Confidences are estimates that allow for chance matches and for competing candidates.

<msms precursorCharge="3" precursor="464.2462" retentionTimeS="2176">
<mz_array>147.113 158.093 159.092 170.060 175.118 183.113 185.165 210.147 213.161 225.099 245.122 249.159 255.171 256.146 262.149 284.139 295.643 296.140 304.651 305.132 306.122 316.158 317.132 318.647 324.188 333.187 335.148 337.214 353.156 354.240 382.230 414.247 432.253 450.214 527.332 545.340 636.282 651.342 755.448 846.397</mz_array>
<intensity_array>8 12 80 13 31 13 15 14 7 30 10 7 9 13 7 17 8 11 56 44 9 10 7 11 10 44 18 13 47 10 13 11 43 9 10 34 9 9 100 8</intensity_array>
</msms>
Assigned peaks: y1 175.12, y2 262.15, y3 333.19, y4 432.25, y5 545.34, y7 755.45, b2 225.10, b3 353.16, b4 450.21, b5 636.28, b5(2+) 318.65, b7 846.40, y1-NH3 158.09, y2-NH3 245.12, y3-NH3 316.16, y4-H2O 414.25, y5-H2O 527.33, b3-H2O 335.15, int(VL-CO) 185.17, int(VL) 213.16, int(PW-CO) 256.15, int(PW) 284.14, int(Q[-17.0265]VL) 324.19, Imm-W 159.09
Peptide matches:
- HSQPWQ[-17.0265]VLVASR [likely, 75%]

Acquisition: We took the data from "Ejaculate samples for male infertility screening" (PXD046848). The sample derives from Homo sapiens. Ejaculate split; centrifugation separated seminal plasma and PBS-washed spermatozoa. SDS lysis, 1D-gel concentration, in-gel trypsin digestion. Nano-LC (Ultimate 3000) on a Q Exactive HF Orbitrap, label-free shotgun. Sample conditions: material: whole ejaculate; clinical group: healthy normozoospermic fertile. Enzymatic digestion was performed using trypsin. Spectrometer: Q Exactive HF.